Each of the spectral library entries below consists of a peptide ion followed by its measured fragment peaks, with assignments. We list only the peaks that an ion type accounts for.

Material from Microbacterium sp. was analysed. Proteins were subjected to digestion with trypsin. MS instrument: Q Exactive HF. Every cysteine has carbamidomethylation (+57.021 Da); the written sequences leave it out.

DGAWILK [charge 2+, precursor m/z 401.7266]
84.081 27 imm K-NH3
86.097 72 imm L/I
88.040 60 a1
129.103 33 y1-H2O
130.086 24 y1-NH3
145.061 24 a2
147.113 75 y1
159.092 63 imm W
173.057 100 b2
260.196 89 y2
272.176 22 internal WI-CO
300.169 20 internal WI
373.279 24 y3
Assignment confidence: 95%

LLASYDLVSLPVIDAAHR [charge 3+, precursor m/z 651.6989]
136.076 21 imm Y
157.134 4 internal LA-CO
159.076 5 internal AS
169.134 22 internal PV-CO
175.119 25 y1
185.130 2 internal LA
185.165 9 internal LV-CO
197.128 11 internal PV
199.180 62 a2
201.124 4 internal SL
213.159 9 internal LV
227.176 35 b2
366.131 13 internal SYD
437.167 8 internal ASYD
454.251 21 y4
569.279 12 y5
682.357 20 y6
781.426 9 y7
878.484 100 y8
991.573 9 y9
1078.598 34 y10
1177.671 8 y11
Assignment confidence: 99%

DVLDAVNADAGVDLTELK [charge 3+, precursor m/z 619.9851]
129.102 18 y1-H2O
147.113 5 y1
159.076 9 internal DA-CO
186.087 9 internal NA
187.071 13 internal DA
187.108 100 a2
201.123 4 internal LD-CO
213.086 3 internal TE-H2O
214.116 3 internal VN
215.102 40 b2
229.118 16 internal LD
231.096 3 internal TE
260.196 12 y2
285.153 3 internal AVN
286.141 3 internal DAV
300.155 15 internal LDA
301.116 3 internal NAD
328.185 4 b3
343.157 3 internal DAGV
371.228 9 y3-H2O
389.239 4 y3
443.216 3 b4
490.286 9 y4
514.249 12 b5
603.369 7 y5
718.397 33 y6
817.464 4 y7
874.482 25 y8
945.519 11 y9
1060.547 5 y10
1131.587 3 y11
Assignment confidence: 99%

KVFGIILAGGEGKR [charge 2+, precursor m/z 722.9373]
120.081 14 imm F
175.119 42 y1
360.231 11 y3
545.344 34 b5
603.327 21 y6
674.356 44 y7
787.442 52 y8
900.527 79 y9
1070.631 22 y11
1217.702 100 y12
1316.761 15 y13
Assignment confidence: 99%

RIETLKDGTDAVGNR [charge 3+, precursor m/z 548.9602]
175.120 77 y1
346.184 87 y3
500.282 90 b4
516.296 75 y5
631.318 100 y6
904.408 90 y9
Assignment confidence: 99%

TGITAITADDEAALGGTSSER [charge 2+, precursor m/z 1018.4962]
173.093 7 internal TA
272.159 8 b3
416.251 6 a5
426.236 38 b5-H2O
444.245 32 b5
557.324 7 b6
693.325 35 y7
806.403 21 y8
877.444 10 y9
948.467 7 y10
1077.499 11 y11
1192.551 12 y12
1307.573 29 y13
1378.611 39 y14
1479.658 100 y15
1592.745 33 y16
1663.765 9 y17
Assignment confidence: 99%